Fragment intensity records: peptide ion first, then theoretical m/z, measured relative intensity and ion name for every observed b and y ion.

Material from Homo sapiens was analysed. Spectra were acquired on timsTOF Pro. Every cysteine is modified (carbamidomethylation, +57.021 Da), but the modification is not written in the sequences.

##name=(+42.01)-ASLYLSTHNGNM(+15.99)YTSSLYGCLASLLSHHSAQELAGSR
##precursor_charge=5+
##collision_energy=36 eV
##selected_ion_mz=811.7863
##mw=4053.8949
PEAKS
  (319.172 178) <y3>
  (390.210 634) <y4>
  (503.294 383) <y5>
  (543.764 415) <b10(2+)>
  (596.794 566) <y11(2+)>
  (632.336 274) <y6>
  (640.311 397) <y12(2+)>
  (696.853 890) <y13(2+)>
  (753.395 506) <y14(2+)>
  (760.395 319) <y7>
  (796.911 844) <y15(2+)>
  (831.432 306) <y8>
  (832.429 999) <y16(2+)>
  (888.971 210) <y17(2+)>
  (893.391 506) <b16(2+)>
  (918.464 648) <y9>
  (968.987 233) <y18(2+)>
  (997.497 598) <y19(2+)>
  (1055.523 301) <y10>
  (1179.087 319) <y22(2+)>
  (1200.564 374) <b11>
  (1279.614 329) <y12>

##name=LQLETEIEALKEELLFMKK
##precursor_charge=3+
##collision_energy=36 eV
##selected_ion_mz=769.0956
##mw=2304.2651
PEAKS
  (242.150 533) <b2>
  (275.208 390) <y2>
  (333.704 46) <y5(2+)>
  (355.234 624) <b3>
  (406.248 254) <y3>
  (553.317 568) <y4>
  (585.324 472) <b5>
  (666.401 340) <y5>
  (675.397 426) <y11(2+)>
  (699.380 350) <b12(2+)>
  (739.918 817) <y12(2+)>
  (796.460 847) <y13(2+)>
  (827.451 340) <b7>
  (876.985 999) <b15(2+)>
  (908.527 416) <y7>
  (911.505 345) <y15(2+)>
  (976.026 421) <y16(2+)>
  (1032.568 918) <y17(2+)>
  (1096.598 345) <y18(2+)>
  (1349.786 238) <y11>

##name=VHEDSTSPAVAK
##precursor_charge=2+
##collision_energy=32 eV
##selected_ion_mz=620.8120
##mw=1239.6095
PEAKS
  (366.177 714) <b3>
  (481.204 633) <b4>
  (568.236 473) <b5>
  (572.340 571) <y6>
  (756.316 999) <b7>
  (760.420 678) <y8>
  (853.369 544) <b8>
  (875.447 642) <y9>
  (924.406 651) <b9>
  (1004.490 856) <y10>
  (1023.474 544) <b10>
  (1094.511 580) <b11>

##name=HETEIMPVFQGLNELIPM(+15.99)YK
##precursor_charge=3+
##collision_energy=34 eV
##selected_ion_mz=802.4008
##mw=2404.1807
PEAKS
  (469.226 999) <b8(2+)>
  (542.760 908) <b9(2+)>
  (554.264 307) <y4>
  (606.790 542) <b10(2+)>
  (610.283 699) <b5>
  (635.300 633) <b11(2+)>
  (661.345 692) <y11(2+)>
  (667.348 274) <y5>
  (741.324 470) <b6>
  (780.432 65) <y6>
  (784.413 588) <y13(2+)>
  (813.385 764) <b14(2+)>
  (909.475 588) <y7>
  (937.445 202) <b8>
  (1023.518 327) <y8>
  (1084.513 131) <b9>
  (1193.623 150) <y10>
  (1212.572 431) <b10>

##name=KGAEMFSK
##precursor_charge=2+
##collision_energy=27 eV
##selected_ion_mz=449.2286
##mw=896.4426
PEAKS
  (381.213 999) <y3>
  (386.203 421) <b4>
  (512.254 427) <y4>
  (517.244 408) <b5>
  (641.296 521) <y5>
  (664.312 509) <b6>
  (751.344 434) <b7>
  (769.355 886) <y7>